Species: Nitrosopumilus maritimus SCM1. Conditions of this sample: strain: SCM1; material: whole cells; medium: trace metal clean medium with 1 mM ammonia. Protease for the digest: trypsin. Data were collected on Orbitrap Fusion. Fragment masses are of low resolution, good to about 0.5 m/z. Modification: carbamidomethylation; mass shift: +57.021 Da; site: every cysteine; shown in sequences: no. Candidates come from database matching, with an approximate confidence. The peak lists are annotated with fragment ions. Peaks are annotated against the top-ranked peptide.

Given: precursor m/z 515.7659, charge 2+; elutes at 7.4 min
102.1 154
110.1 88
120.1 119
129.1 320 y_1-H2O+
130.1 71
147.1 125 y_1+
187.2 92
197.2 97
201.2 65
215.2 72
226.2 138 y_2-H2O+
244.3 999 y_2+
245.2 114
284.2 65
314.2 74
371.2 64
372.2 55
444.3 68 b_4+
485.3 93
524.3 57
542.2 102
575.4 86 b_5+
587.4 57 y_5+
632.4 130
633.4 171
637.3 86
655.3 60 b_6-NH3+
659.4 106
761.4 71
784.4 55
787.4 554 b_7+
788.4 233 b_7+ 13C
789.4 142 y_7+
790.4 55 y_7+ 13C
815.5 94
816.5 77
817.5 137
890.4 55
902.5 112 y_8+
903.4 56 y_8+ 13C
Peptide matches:
* KLSDMPDPK [99%]
Modifications: none | Molecular formula: C44H75N11O15S | Theoretical neutral mass: 1029.5165 Da | Share of listed intensity explained: 56% | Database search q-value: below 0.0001 | Source protein: Uncharacterized protein (Nmar_0302, A9A414) | Residues the ladder does not order: S3-D4, P6-D7